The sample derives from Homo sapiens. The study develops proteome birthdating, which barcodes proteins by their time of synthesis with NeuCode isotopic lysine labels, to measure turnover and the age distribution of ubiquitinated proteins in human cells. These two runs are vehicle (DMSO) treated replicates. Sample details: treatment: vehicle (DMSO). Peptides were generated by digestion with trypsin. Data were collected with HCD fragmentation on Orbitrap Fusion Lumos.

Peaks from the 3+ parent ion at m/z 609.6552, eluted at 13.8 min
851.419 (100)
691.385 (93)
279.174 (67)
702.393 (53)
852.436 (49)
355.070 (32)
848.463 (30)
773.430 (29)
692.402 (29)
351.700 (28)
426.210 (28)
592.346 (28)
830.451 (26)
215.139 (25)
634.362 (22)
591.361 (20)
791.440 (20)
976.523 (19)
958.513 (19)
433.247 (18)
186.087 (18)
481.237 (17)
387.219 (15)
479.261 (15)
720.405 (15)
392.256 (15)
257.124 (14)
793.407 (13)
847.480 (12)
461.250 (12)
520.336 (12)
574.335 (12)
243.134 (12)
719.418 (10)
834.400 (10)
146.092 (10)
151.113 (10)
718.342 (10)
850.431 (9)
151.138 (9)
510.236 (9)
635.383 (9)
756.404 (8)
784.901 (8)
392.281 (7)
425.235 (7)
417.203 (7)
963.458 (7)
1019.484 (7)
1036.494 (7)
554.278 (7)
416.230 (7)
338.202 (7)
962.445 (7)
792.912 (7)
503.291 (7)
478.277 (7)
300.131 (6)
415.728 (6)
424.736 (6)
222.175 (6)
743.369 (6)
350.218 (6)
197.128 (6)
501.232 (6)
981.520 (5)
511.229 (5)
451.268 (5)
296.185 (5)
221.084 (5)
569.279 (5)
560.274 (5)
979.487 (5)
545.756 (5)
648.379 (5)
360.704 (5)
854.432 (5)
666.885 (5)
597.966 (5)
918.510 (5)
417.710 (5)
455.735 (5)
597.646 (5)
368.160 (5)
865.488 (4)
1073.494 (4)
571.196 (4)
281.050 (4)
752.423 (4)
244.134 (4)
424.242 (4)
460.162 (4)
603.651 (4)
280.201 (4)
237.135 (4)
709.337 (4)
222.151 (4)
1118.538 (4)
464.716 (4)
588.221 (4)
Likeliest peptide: EIVHIQAGQC(cam)GNQIGAK(+4)
Confidence in the match: 50%
Other contenders: EIVHLQAGQC(cam)GNQIGAK(+4), 50%
Measured neutral mass: 1825.944 Da
Interpreted peaks under the best match: 151.138: y1, 222.175: y2, 392.281: y4, 520.336: y5, 979.487: y9, 554.278: y11 2+, 743.369: y14 2+, 792.912: y15 2+, 243.134: b2, 479.261: b4, 592.346: b5, 720.405: b6, 360.704: b6 2+, 791.440: b7, 848.463: b8, 424.736: b8 2+, 976.523: b9, 718.342: b13 2+, 834.400: y8-NH3, 417.710: y8-NH3 2+, 1019.484: y10-NH3, 461.250: b4-H2O, 574.335: b5-H2O, 702.393: b6-H2O, 351.700: b6-H2O 2+, 773.430: b7-H2O, 387.219: b7-H2O 2+, 830.451: b8-H2O, 415.728: b8-H2O 2+, 958.513: b9-H2O, 1118.538: b10-H2O, 560.274: b10-NH3 2+, 709.337: b13-H2O 2+, 215.139: a2, 451.268: a4, 603.651: precursor-H2O 3+, 186.087: internal-GQ, 237.135: internal-VH, 257.124: internal-QAG, 300.131: internal-GNQ, 350.218: internal-IVH, 460.162: internal-QC(cam)GN, 478.277: internal-VHIQ, 416.230: b8-H2O 2+ M+1